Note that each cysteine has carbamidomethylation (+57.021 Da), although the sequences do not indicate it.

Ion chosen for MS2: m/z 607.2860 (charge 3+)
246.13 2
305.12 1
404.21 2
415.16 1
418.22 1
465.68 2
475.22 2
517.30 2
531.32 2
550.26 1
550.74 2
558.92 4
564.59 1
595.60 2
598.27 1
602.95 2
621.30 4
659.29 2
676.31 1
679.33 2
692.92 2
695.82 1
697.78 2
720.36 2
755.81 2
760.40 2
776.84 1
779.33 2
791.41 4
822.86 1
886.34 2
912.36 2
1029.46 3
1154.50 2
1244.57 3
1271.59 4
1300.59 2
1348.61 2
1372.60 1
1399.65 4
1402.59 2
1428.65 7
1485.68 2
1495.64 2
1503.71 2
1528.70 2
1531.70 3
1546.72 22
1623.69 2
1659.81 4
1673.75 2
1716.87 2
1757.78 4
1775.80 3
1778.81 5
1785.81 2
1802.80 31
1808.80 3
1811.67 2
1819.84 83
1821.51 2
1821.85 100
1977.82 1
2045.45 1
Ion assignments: y5 621.30; y6 +V 720.36; y7 +A 791.41; y11 1271.59; y12 +Q 1399.65; y13 +F 1546.72; y14 +L 1659.81; b8 1029.46; b11 +AVT 1300.59; b12 +Q 1428.65; b14 +MN 1673.75; y13-18 1528.70; b7-18 912.36; a2 246.13; parent 1819.84
Proposed peptide: CLFQLETVAVTQMNK + a calcium ion in place of two protons (+37.947 Da) (site open), 90%
Species: Homo sapiens; Neutral mass: 1818.836 Da

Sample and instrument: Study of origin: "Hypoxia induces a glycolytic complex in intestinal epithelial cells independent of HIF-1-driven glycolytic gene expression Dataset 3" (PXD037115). The origin of the sample is Homo sapiens. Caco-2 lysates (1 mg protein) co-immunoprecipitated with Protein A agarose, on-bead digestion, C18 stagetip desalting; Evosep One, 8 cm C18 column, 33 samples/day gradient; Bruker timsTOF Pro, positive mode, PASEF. The sample: strain: Caco-2; material: cells. Proteolytic enzyme: trypsin. Where isotope peaks gave a fragment's charge, it was converted to its singly charged m/z.